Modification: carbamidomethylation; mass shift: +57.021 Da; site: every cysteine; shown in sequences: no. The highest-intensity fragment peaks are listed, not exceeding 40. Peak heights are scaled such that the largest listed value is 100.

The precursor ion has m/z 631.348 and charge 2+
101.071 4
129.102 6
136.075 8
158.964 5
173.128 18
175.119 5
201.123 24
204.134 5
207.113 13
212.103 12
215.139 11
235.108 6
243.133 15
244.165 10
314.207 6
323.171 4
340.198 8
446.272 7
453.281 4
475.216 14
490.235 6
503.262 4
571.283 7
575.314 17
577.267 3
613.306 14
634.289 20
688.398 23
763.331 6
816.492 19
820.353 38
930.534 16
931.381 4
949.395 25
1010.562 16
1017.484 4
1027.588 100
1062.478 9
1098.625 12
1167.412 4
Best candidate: YAPNKLELASR, 0.99
Elemental formula: C56H92N16O17; Monoisotopic mass: 1260.6826 Da; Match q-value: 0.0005; Protein: Fumarate reductase flavoprotein subunit (frdA, A0A2K5AQ17); Measured neutral mass: 1260.681 Da; Stretches of unproven order: L8-S10
Peak assignments:
101.071 4 n/a
129.102 6 n/a
136.075 8 immonium Y
158.964 5 n/a
173.128 18 n/a
175.119 5 y1
201.123 24 n/a
204.134 5 n/a
207.113 13 a2
212.103 12 internal-PN
215.139 11 internal-LE-28
235.108 6 b2
243.133 15 internal-LE
244.165 10 n/a
314.207 6 n/a
323.171 4 n/a
340.198 8 internal-PNK
446.272 7 y4
453.281 4 internal-PNKL
475.216 14 n/a
490.235 6 n/a
503.262 4 n/a
571.283 7 n/a
575.314 17 y5
577.267 3 n/a
613.306 14 n/a
634.289 20 n/a
688.398 23 y6
763.331 6 n/a
816.492 19 y7
820.353 38 n/a
930.534 16 y8
931.381 4 n/a
949.395 25 n/a
1010.562 16 y9-17
1017.484 4 n/a
1027.588 100 y9
1062.478 9 n/a
1098.625 12 y10
1167.412 4 n/a

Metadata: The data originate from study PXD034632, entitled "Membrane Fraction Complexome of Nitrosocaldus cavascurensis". Origin (species): Candidatus Nitrosocaldus cavascurensis. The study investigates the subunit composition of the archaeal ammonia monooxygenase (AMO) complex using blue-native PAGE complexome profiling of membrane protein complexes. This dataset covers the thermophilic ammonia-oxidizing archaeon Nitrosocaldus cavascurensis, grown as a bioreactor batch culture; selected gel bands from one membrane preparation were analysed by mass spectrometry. Experimental condition: material: cell membrane fraction; medium: freshwater medium with 1 mM ammonium chloride and 1 mM pyruvate; setting: bioreactor batch culture at 68 °C, pH 7.0; extract: n-dodecyl-beta-D-maltoside solubilized membrane proteins, blue-native PAGE gel bands. The protease here was trypsin. Note that the instrument was Q Exactive HF. The peak lists were processed by MaxQuant, which moves fragments of known charge to their 1+ m/z.